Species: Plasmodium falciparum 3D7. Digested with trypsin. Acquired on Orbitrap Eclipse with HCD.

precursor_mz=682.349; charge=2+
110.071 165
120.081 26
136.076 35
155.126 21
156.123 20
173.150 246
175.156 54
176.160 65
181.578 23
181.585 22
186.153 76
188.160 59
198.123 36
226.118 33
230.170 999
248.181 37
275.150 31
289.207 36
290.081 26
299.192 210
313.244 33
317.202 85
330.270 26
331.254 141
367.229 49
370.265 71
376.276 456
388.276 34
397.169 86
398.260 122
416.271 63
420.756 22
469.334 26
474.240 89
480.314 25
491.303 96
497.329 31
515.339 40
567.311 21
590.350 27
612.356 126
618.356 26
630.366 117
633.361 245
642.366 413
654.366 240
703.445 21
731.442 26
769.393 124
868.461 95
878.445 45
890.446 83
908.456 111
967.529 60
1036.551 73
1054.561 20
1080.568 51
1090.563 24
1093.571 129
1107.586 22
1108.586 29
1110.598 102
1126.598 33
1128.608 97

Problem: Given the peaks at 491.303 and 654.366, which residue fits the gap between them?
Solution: The spacing comes out at 163.063. That corresponds to tyrosine (Y), residue mass 163.063.

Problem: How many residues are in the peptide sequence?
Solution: Peptide length = 7 residues.

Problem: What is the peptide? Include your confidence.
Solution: [+229.1629]-S[+79.9663]VVDYDK[+229.1629]
P(correct): 99%

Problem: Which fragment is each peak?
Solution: Imm-Y 136.076, tag ion 230.170, y1 376.276, b1 397.169, b2-H3PO4 398.260, y2 491.303, b3-H3PO4 497.329, a3 567.311, b4-H3PO4 612.356, precursor-H3PO4(2+) 633.361, y3 654.366, y4 769.393, y5 868.461, b6-H3PO4 890.446, y6 967.529

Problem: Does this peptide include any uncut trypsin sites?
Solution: Missed sites: 0.

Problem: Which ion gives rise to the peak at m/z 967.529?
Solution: Ion y6 is the peak at m/z 967.529: the last 6 residues (VVDYDK), charge 1+.

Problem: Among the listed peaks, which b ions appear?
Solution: b1.